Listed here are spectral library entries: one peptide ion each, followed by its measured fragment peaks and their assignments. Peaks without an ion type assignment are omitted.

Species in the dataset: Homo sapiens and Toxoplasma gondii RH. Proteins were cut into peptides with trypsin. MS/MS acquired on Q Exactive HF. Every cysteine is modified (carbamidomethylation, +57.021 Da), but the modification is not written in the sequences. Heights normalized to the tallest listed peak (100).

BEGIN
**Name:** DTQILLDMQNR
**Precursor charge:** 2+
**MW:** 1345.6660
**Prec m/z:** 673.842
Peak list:
(1002.544,56) <y8>
(889.457,100) <y7>
(776.372,57) <y6>
(759.344,4) <y6-NH3>
(663.283,36) <y5>
(607.316,4) <y10-H2O++>
(571.310,4) <b5>
(556.797,2) <y9-H2O++>
(554.286,2) <b5-NH3>
(548.262,31) <y4>
(458.225,7) <b4>
(440.216,4) <b4-H2O>
(417.219,2) <y3>
(345.141,8) <b3>
(327.131,10) <b3-H2O>
(175.120,6) <y1>
(101.072,2) <imm Q>
END
How sure: firm, 99%

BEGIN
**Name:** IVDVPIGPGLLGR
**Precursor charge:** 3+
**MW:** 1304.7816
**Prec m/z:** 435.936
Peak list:
(879.540,14) <y9>
(782.486,11) <y8>
(669.407,100) <y7>
(652.376,8) <y7-NH3>
(612.384,40) <y6>
(515.331,83) <y5>
(458.310,8) <y4>
(427.256,7) <b4>
(425.241,13) <DVPI internal>
(399.260,9) <a4>
(345.227,14) <y3>
(328.187,25) <b3>
(310.213,2) <VPI internal>
(306.697,13) <y6++>
(268.166,5) <PIG internal>
(232.142,3) <y2>
(213.160,4) <b2>
(212.104,3) <GPG internal>
(211.145,6) <PI internal>
(197.129,2) <VP internal>
(185.165,8) <a2>
(183.150,8) <PI-CO internal>
(175.119,10) <y1>
(158.093,2) <y1-NH3>
(155.082,3) <GP internal>
(127.087,2) <GP-CO internal>
END
How sure: firm, 99%

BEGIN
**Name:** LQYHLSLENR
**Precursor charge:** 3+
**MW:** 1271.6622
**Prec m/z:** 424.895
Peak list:
(868.464,36) <y7>
(731.406,100) <y6>
(618.320,86) <y5>
(571.786,4) <y9-NH3++>
(531.286,13) <y4>
(525.250,3) <b4-NH3>
(434.735,13) <y7++>
(400.192,2) <y3-H2O>
(301.129,7) <YH internal>
(289.162,6) <y2>
(273.135,3) <YH-CO internal>
(272.136,2) <y2-NH3>
(251.151,3) <HL internal>
(225.124,2) <b2-NH3>
(223.156,4) <HL-CO internal>
(201.124,2) <LS internal>
(175.119,7) <y1>
(173.129,1) <LS-CO internal>
(158.093,2) <y1-NH3>
(136.076,13) <imm Y>
(110.072,6) <imm H>
END
How sure: firm, 99%

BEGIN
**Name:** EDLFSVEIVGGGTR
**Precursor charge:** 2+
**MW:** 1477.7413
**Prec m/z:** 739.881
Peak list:
(1121.598,52) <y11>
(974.529,100) <y10>
(887.499,32) <y9>
(820.374,3) <b7>
(788.428,56) <y8>
(770.411,4) <y8-H2O>
(659.385,22) <y7>
(574.253,2) <b5-H2O>
(546.302,14) <y6>
(487.220,2) <b4-H2O>
(463.221,1) <DLFS internal>
(447.232,11) <y5>
(430.201,2) <y5-NH3>
(390.211,2) <y4>
(358.162,4) <b3>
(340.150,2) <b3-H2O>
(245.077,6) <b2>
(227.067,2) <b2-H2O>
(175.120,2) <y1>
(120.081,3) <imm F>
END
How sure: firm, 99%

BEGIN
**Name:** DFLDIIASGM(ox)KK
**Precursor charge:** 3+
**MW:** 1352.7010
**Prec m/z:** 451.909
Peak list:
(750.416,53) <y7>
(686.421,72) <y7-CH4SO>
(637.332,100) <y6>
(573.338,74) <y6-CH4SO>
(566.296,26) <y5>
(502.302,13) <y5-CH4SO>
(491.218,16) <b4>
(375.708,5) <y7++>
(342.202,13) <LDI internal>
(319.172,5) <y6++>
(275.209,5) <y2>
(263.104,10) <b2>
(235.108,50) <a2>
(147.113,6) <y1>
(129.103,8) <y1-H2O>
(120.081,32) <imm F>
END
How sure: firm, 99%